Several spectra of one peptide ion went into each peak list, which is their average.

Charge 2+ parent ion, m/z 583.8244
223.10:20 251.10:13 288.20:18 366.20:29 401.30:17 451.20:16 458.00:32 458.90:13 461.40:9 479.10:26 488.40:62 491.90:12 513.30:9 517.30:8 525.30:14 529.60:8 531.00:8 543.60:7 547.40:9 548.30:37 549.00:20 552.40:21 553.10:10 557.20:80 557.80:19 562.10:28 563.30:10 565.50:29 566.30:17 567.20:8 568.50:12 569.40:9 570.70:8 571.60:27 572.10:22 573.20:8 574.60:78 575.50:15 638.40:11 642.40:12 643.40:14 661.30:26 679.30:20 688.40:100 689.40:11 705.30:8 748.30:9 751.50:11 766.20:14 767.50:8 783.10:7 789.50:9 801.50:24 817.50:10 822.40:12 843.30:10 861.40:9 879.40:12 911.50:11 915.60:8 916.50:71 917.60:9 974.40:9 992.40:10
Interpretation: SYDITVSLIR
Conf.: secure, 99%
Next best: none in contention
Modified residues: none; Chemical formula: C52H87N13O17; Explained intensity: 46%; Protein's organism: Schizosaccharomyces pombe
Explained peaks: 223.10: a2, 251.10: b2, 288.20: y2, 366.20: b3, 401.30: y3, 451.20: a4, 479.10: b4, 488.40: y4, 574.60: precursor-H2O++, 661.30: b6-H2O, 679.30: b6, 688.40: y6, 689.40: y6 iso1, 748.30: b7-H2O, 801.50: y7, 861.40: b8-H2O, 879.40: b8, 916.50: y8, 917.60: y8 iso1

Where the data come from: The sample was obtained from Schizosaccharomyces pombe. The peptide ions were fragmented by CID. Fragment tolerance: 0.5 m/z.